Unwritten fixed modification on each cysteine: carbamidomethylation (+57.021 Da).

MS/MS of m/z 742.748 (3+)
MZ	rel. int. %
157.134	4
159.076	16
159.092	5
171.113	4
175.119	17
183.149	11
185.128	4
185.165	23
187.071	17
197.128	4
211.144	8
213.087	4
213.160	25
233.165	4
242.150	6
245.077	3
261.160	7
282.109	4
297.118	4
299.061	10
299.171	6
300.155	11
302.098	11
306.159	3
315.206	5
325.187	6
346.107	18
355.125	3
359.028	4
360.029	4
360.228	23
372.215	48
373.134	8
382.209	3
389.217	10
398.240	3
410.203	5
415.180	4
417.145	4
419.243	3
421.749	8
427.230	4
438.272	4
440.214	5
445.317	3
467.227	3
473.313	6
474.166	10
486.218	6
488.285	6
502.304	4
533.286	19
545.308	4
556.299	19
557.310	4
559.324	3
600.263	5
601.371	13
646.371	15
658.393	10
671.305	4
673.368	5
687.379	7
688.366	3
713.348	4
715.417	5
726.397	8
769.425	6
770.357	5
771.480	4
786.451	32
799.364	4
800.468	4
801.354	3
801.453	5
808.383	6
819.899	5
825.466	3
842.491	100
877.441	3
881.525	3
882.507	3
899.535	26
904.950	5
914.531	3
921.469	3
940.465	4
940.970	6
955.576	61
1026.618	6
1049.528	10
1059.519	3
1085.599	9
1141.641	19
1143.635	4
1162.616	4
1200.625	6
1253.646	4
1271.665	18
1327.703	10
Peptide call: VLFLQGGAIGEN[Deamidated]AIVPLNLMR (confident)
Mods: deamidation on N12
Explained intensity: 74%
Bonds covered: 18 of 20
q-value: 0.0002
Taxon: Cupriavidus necator
Neutral mass: 2225.222 Da
Annotated peaks: 157.134 (internal AI-28), 159.076 (internal GE-28), 171.113 (internal IG), 175.119 (y1), 183.149 (internal PL-28), 185.128 (internal AI), 185.165 (a2), 187.071 (internal GE), 197.128 (internal VP), 211.144 (internal PL), 213.160 (b2), 233.165 (internal LF-28), 242.150 (internal LQ), 245.077 (internal EN[Deamidated]), 261.160 (internal LF), 299.171 (internal LQG), 300.155 (internal IGE), 302.098 (internal GEN[Deamidated]), 306.159 (y2), 325.187 (internal PLN), 360.228 (b3), 372.215 (y6^2), 373.134 (internal GEN[Deamidated]A), 389.217 (internal FLQ), 415.180 (internal IGEN[Deamidated]), 419.243 (y3), 421.749 (y7^2), 438.272 (internal PLNL), 445.317 (a4), 473.313 (b4), 502.304 (internal LFLQ), 533.286 (y4), 601.371 (b5), 646.371 (y5), 658.393 (b6), 715.417 (b7), 726.397 (y6-17), 769.425 (b8-17), 786.451 (b8), 825.466 (y7-17), 842.491 (y7), 881.525 (b9-18), 882.507 (b9-17), 899.535 (b9), 955.576 (y8), 1026.618 (y9), 1085.599 (b11), 1141.641 (y10), 1200.625 (b12), 1253.646 (b13-18), 1271.665 (b13), 1327.703 (y12)

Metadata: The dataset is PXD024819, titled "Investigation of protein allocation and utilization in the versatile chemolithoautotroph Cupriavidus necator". The biological source of the sample is Cupriavidus necator H16. The study asks how the chemolithoautotroph Cupriavidus necator H16 allocates its proteome across growth conditions. Cells were grown in chemostats limited by fructose, formate, succinate or ammonium, with the dilution (growth) rate raised stepwise from 0.05 to 0.25 per hour. Steady-state proteomes were quantified label-free and used to constrain a resource balance analysis model. Digestion enzyme: trypsin. The measurements used Q Exactive HF as the mass spectrometer and HCD for fragmentation.